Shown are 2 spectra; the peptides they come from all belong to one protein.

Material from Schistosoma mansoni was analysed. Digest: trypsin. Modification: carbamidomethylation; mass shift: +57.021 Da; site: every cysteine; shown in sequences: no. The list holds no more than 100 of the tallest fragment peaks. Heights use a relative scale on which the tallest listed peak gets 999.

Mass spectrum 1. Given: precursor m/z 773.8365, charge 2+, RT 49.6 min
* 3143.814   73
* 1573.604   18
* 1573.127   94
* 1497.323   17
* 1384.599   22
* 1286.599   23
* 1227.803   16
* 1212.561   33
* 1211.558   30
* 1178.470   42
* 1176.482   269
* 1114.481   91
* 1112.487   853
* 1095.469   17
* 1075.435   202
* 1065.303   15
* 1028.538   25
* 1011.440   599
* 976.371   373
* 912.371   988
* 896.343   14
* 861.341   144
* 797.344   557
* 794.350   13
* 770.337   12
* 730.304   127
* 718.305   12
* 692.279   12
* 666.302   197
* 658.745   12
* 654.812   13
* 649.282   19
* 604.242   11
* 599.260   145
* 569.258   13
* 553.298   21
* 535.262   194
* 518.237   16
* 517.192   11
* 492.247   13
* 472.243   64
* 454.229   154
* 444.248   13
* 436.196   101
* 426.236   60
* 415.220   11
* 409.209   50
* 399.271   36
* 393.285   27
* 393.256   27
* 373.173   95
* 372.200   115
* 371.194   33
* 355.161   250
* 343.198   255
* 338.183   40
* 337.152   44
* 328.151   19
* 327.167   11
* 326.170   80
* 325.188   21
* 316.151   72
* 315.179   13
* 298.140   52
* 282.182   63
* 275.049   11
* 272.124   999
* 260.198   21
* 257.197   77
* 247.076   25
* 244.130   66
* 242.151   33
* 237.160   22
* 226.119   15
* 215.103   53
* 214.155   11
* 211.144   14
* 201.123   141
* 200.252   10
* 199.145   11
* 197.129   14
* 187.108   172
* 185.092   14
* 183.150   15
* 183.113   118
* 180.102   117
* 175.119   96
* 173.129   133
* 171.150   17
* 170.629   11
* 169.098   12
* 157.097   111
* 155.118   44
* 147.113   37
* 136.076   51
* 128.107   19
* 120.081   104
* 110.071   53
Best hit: VGDVTVDMMYGGM[Oxidation]R (confidence 99%)
Peak assignments:
| m/z | ion |
|---|---|
| 272.124 | b3 |
| 912.371 | y8-64 |
| 1112.487 | y10-64 |
| 1011.440 | y9-64 |
| 797.344 | y7-64 |
| 976.371 | y8 |
| 1176.482 | y10 |
| 343.198 | a4 |
| 1075.435 | y9 |
| 666.302 | y6-64 |
| 535.262 | y5-64 |
| 454.229 | b5-18 |
| 599.260 | y5 |
| 861.341 | y7 |
| 730.304 | y6 |
| 372.200 | y4-64 |
| 157.097 | b2 |
| 436.196 | y4 |
| 175.119 | y1 |
| 373.173 | int GDVT |
| 316.151 | int DVT |
| 244.130 | a3 |
| 472.243 | b5 |
| 298.140 | int DVT-18 |
| 136.076 | Imm-Y |
| 1212.561 | y11-64 M+1 |
| 371.194 | b4 |
| 1211.558 | y11-64 |
| 553.298 | b6-18 |
| 444.248 | a5 |
| 315.179 | y3-64 |
| 415.220 | int DVTV |

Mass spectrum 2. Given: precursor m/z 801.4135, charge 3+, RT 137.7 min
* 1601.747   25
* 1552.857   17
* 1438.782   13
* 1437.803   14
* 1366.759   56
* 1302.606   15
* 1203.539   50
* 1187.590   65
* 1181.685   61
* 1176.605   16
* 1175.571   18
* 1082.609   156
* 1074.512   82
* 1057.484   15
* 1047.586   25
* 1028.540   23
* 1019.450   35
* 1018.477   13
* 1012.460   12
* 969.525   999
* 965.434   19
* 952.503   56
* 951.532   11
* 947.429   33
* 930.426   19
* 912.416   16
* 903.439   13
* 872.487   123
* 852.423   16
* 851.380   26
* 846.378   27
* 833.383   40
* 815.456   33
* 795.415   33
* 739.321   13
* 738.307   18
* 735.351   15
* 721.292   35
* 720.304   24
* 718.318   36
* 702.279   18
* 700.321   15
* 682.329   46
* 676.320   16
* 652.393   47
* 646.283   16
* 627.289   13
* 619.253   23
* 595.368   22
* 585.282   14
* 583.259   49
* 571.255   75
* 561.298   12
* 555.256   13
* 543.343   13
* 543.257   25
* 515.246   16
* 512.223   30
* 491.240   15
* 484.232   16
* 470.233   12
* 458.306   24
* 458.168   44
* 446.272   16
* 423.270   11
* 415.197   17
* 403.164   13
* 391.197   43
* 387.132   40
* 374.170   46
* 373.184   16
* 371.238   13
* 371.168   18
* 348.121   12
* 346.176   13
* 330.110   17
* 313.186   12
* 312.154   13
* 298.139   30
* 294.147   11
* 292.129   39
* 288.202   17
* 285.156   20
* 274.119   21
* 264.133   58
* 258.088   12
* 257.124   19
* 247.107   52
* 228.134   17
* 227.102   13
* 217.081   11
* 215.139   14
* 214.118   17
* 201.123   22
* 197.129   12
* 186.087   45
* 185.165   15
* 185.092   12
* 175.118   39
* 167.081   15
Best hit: QYVMDTLNAGQVIPGYGHAVLR (confidence 99%)
Peak assignments:
| m/z | ion |
|---|---|
| 969.525 | y9 |
| 1082.609 | y10 |
| 872.487 | y8 |
| 1181.685 | y11 |
| 264.133 | a2 |
| 1366.759 | y13 |
| 952.503 | y9-17 |
| 1203.539 | b11-18 |
| 583.259 | int PGYGHA |
| 652.393 | y6 |
| 374.170 | b3-17 |
| 186.087 | int NA |
| 391.197 | b3 |
| 833.383 | b7-18 |
| 175.118 | y1 |
| 292.129 | b2 |
| 721.292 | b6-17 |
| 1019.450 | b9-17 |
| 795.415 | precursor-18^3 |
| 947.429 | b8-18 |
| 815.456 | y7 |
| 512.223 | int PGYGH |
| 458.306 | y4 |
| 720.304 | b6-18 |
| 619.253 | b5-18 |
| 595.368 | y5 |
| 274.119 | b2-18 |
| 285.156 | int GQV |
| 257.124 | int AGQ |
| 965.434 | b8 |
| 738.307 | b6 |
| 371.168 | int NAGQ |
| 330.110 | int MDT-18 |
| 288.202 | y2 |
| 228.134 | int LN |
| 373.184 | b3-18 |
| 1302.606 | b12-18 |
| 1437.803 | y14 |
| 215.139 | int TL |
| 1018.477 | b9-18 |
| 197.129 | int TL-18 |
| 348.121 | int MDT |
| 217.081 | int DT |

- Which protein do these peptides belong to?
  Citrate synthase (A0A3Q0KVH9).

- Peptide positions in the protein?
  VGDVTVDMMYGGMR (61-74), QYVMDTLNAGQVIPGYGHAVLR (331-352).

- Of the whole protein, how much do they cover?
  The covered part amounts to 36 of 470 residues (8%).